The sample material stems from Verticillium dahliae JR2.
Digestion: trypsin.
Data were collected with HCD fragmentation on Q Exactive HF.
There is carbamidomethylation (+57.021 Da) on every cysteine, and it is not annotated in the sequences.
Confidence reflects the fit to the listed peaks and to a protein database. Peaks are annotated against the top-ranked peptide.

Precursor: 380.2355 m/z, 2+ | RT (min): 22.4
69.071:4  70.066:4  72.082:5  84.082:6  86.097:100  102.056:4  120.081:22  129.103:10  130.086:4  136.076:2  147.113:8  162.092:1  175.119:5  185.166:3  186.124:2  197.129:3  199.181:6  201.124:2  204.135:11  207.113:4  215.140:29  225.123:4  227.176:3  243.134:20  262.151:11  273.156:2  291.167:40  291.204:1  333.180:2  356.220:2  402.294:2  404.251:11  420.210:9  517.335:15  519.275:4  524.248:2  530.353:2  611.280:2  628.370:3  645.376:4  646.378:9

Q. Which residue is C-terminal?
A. Lysine, i.e. K.

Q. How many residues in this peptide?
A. It has 7 residues.

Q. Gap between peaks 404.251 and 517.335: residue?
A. The spacing comes out at 113.084. That corresponds to leucine or isoleucine (L/I), residue mass 113.084.

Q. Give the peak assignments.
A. 147.11 -> y1, 204.14 -> y2, 291.17 -> y3, 404.25 -> y4, 517.34 -> y5, 646.38 -> y6, 243.13 -> b2, 356.22 -> b3, 129.10 -> y1-H2O, 130.09 -> y1-NH3, 186.12 -> y2-H2O, 273.16 -> y3-H2O, 628.37 -> y6-H2O, 225.12 -> b2-H2O, 215.14 -> a2, 199.18 -> internal-LI-CO, 201.12 -> internal-IS, 227.18 -> internal-LI, 84.08 -> immonium K-NH3, 86.10 -> immonium L/I, 102.06 -> immonium E

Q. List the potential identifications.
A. IELISGK
Estimated probability: 0.99

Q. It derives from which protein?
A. UDP-glucose 4-epimerase (BJF96_g8849, A0A2J8E370), residues 47 to 53.

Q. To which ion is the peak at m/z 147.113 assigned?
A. The peak at m/z 147.113 belongs to y1, i.e. the last residue (K), charge 1+.

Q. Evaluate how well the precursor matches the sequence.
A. Compared with the calculated m/z (380.2342), the error amounts to +3.5 ppm.

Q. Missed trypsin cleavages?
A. Missed sites: 0.